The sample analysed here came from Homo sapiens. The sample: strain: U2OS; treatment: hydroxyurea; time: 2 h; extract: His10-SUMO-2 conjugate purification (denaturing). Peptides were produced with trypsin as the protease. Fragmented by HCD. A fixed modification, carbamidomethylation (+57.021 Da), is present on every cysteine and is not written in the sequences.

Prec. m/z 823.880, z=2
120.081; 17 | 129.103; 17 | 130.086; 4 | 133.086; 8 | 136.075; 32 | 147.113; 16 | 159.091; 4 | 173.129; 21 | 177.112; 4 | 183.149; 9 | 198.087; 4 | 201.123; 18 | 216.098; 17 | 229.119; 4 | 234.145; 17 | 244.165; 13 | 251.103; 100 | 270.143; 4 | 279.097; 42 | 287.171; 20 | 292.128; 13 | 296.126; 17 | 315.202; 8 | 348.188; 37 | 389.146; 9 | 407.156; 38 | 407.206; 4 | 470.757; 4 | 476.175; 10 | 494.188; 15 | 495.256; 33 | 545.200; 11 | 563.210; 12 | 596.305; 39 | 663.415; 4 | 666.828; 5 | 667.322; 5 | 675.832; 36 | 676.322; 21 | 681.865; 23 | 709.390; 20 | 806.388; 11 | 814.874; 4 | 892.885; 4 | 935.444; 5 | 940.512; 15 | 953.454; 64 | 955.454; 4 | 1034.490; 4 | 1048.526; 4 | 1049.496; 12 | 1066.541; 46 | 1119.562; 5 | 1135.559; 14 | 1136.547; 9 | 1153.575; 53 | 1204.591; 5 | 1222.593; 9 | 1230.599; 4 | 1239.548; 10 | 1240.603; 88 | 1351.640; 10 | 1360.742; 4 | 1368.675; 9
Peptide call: DYQSSLEDLTFNSK
ID confidence: near certain, 99%
Could also be: n/a
PTMs: none | Molecular formula: C71H107N17O28 | Calculated mass: 1645.7471 Da | Bonds covered: 11 of 13 | Precursor neutral mass: 1645.745 Da | Stretches of unproven order: D1-Y2, E7-D8
Peaks accounted for:
120.081; 17 "imm(F)" | 129.103; 17 "y1-H2O" | 130.086; 4 "y1-NH3" | 133.086; 8 "?" | 136.075; 32 "imm(Y)" | 147.113; 16 "y1" | 159.091; 4 "?" | 173.129; 21 "internal SL-CO" | 177.112; 4 "?" | 183.149; 9 "?" | 198.087; 4 "internal QS-H2O" | 201.123; 18 "internal SL" | 216.098; 17 "internal QS" | 229.119; 4 "internal DL" | 234.145; 17 "y2" | 244.165; 13 "?" | 251.103; 100 "a2" | 270.143; 4 "?" | 279.097; 42 "b2" | 287.171; 20 "?" | 292.128; 13 "internal YQ" | 296.126; 17 "?" | 315.202; 8 "?" | 348.188; 37 "y3" | 389.146; 9 "b3-H2O" | 407.156; 38 "b3" | 407.206; 4 "?" | 470.757; 4 "?" | 476.175; 10 "b4-H2O" | 494.188; 15 "b4" | 495.256; 33 "y4" | 545.200; 11 "?" | 563.210; 12 "b5-H2O" | 596.305; 39 "y5" | 663.415; 4 "?" | 666.828; 5 "?" | 667.322; 5 "?" | 675.832; 36 "y12-H2O 2+" | 676.322; 21 "y12-NH3 2+" | 681.865; 23 "?" | 709.390; 20 "y6" | 806.388; 11 "?" | 814.874; 4 "prec-H2O 2+" | 892.885; 4 "?" | 935.444; 5 "y8-H2O" | 940.512; 15 "?" | 953.454; 64 "y8" | 955.454; 4 "?" | 1034.490; 4 "?" | 1048.526; 4 "y9-H2O" | 1049.496; 12 "?" | 1066.541; 46 "y9" | 1119.562; 5 "?" | 1135.559; 14 "y10-H2O" | 1136.547; 9 "y10-NH3" | 1153.575; 53 "y10" | 1204.591; 5 "?" | 1222.593; 9 "y11-H2O" | 1230.599; 4 "?" | 1239.548; 10 "?" | 1240.603; 88 "y11" | 1351.640; 10 "y12-NH3" | 1360.742; 4 "?" | 1368.675; 9 "y12"